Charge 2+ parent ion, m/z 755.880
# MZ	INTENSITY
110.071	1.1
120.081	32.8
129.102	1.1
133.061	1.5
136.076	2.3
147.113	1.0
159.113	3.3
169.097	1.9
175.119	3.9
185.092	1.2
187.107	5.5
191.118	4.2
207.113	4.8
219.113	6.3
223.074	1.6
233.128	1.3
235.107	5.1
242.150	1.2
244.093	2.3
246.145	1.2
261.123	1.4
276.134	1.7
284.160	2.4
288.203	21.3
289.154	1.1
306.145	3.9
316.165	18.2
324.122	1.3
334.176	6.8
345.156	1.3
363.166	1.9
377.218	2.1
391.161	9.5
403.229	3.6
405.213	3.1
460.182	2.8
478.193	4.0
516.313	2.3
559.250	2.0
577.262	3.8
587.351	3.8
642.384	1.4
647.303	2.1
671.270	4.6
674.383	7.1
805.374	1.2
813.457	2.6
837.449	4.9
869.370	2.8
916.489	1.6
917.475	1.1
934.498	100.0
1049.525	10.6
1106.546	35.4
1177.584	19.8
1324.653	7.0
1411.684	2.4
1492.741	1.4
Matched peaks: Y immonium (136.08) | b2-H2O (185.09) | y2 (223.07) | b3-H2O (284.16) | y3 (324.12) | b6 (642.38) | y6 (671.27) | y8-CH4SO (805.37) | y8 (869.37)
Possible peptides:
  TTVINLPTPSYTM[Oxidation]G [90%]
Mods: oxidation on M13 | Formula: C66H107N15O23S | Share of listed intensity explained: 5% | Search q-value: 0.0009 | Measured neutral mass: 1509.745 Da

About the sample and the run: The sample under study is from Nicotiana benthamiana. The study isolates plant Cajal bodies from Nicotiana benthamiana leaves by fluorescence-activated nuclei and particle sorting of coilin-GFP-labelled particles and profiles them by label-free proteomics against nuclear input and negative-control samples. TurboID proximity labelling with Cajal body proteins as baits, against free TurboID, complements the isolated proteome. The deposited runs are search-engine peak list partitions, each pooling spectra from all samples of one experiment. Sample details: material: leaf nuclear fractions and isolated Cajal bodies; extract: fluorescence-activated sorted nuclei and particles, crosslink reversed; method: label-free, Orbitrap Exploris 480, top20 HCD; pooled peak list. Proteins were proteolysed with trypsin. Fragments with a clear isotope pattern were recalculated as singly charged ions.